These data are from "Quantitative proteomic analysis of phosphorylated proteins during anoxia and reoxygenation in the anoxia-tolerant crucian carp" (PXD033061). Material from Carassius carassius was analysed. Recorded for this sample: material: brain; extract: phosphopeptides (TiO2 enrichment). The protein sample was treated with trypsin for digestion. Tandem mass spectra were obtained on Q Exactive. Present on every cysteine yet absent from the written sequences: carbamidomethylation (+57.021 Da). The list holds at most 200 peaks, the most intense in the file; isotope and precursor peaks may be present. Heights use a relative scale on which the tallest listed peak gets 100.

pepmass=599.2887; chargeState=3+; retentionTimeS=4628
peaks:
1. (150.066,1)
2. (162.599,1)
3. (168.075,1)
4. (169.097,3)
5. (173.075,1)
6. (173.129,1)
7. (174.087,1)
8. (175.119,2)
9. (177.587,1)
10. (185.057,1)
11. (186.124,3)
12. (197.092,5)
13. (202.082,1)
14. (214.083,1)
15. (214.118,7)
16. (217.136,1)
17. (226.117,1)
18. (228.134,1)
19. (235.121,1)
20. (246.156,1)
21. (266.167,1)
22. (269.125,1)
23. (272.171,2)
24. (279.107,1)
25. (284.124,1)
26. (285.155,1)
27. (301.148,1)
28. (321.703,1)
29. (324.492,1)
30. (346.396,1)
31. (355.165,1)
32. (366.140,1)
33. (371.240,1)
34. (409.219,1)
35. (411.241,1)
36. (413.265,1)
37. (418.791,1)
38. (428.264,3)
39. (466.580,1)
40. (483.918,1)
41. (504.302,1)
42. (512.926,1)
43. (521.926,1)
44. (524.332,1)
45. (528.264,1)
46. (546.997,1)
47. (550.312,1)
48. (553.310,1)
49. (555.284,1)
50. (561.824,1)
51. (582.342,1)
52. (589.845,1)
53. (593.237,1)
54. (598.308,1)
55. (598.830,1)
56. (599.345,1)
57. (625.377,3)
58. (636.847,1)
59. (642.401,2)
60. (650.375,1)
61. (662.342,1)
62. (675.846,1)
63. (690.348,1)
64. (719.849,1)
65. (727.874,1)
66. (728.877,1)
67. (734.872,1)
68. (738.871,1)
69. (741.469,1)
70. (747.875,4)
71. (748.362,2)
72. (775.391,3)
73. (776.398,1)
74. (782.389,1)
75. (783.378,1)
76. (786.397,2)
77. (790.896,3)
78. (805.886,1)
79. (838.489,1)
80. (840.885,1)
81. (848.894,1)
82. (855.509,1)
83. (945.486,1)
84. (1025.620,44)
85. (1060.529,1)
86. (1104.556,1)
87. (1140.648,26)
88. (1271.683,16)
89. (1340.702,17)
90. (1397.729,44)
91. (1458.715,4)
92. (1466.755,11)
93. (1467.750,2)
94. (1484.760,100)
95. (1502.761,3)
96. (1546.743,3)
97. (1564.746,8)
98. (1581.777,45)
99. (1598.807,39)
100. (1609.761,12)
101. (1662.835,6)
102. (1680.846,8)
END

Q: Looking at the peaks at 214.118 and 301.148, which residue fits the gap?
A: The step is 87.030; serine (S) has residue mass 87.032 and matches it.

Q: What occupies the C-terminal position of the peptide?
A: Arginine, symbol R.

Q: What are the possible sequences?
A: VNSGS[+79.9663]MDGLNVTLRPR, high, 85% / VNS[+79.9663]GSMDGLNVTLRPR, very low, 10%

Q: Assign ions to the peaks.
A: y1 (175.12); y2 (272.17); y5 (642.40); y5 2+ (321.70); y6 (741.47); y6 2+ (371.24); y7 (855.51); y9 (1025.62); y10 (1140.65); y11 (1271.68); y12 2+ (719.85); y13 2+ (748.36); y15 2+ (848.89); b2 (214.12); b3 (301.15); y3-NH3 (411.24); y4-NH3 (524.33); y5-NH3 (625.38); y7-NH3 (838.49); y9-H2O 2+ (504.30); y10-H2O 2+ (561.82); y12-H3PO4 (1340.70); y13-H3PO4 (1397.73); y14-H3PO4 (1484.76); y14-H2O (1564.75); y15-H3PO4 (1598.81); b2-NH3 (197.09); b3-NH3 (284.12); a2 (186.12); int. NS-CO (174.09); int. NS (202.08); int. LN (228.13); int. GLN (285.16)